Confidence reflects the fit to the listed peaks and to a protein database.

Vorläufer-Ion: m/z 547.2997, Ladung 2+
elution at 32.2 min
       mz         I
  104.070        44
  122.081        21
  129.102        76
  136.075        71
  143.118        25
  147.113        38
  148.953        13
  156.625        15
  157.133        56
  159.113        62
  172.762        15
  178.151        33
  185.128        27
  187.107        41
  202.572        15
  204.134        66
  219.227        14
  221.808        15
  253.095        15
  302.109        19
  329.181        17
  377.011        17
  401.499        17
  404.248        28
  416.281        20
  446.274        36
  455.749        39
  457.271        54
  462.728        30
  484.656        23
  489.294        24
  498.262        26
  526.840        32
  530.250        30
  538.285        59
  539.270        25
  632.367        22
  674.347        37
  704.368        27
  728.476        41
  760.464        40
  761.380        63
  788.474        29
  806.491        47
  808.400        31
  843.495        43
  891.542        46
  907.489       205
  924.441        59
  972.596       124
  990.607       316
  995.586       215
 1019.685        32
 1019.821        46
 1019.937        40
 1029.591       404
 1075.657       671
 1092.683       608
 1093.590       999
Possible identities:
1. SVM[+15.9949]KDISIGK: 0.90
Modified residues: oxidation on M3 | Precursor error: -0.0 ppm | Explained intensity: 30% | Backbone bonds with an ion: 5 of 9 | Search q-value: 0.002 | Protein: Zinc finger protein 292 (ZNF292, O60281) | Organism: Homo sapiens | Precursor neutral mass: 1092.585 Da | Order taken from the database: S1-V2, M3-K4, D5-I6, S7-I8
Peak annotations: 129.102 (y1-H2O); 147.113 (y1); 159.113 (a2); 187.107 (b2); 204.134 (y2); 404.248 (y4); 632.367 (y6); 843.495 (y8-CH4SO); 907.489 (y8); 1093.590 (precursor)

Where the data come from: The sample was obtained from Homo sapiens. The sample: strain: Jurkat; material: cells; health: T-cell acute lymphoblastic leukemia; treatment: lysis with sodium deoxycholate; dose: 0.25% (w/v); extract: HLA class I immunoprecipitation (W6/32); fraction: pooled even fractions. Protease treatment was omitted before the peptides were measured. Data were collected on Orbitrap Fusion Lumos.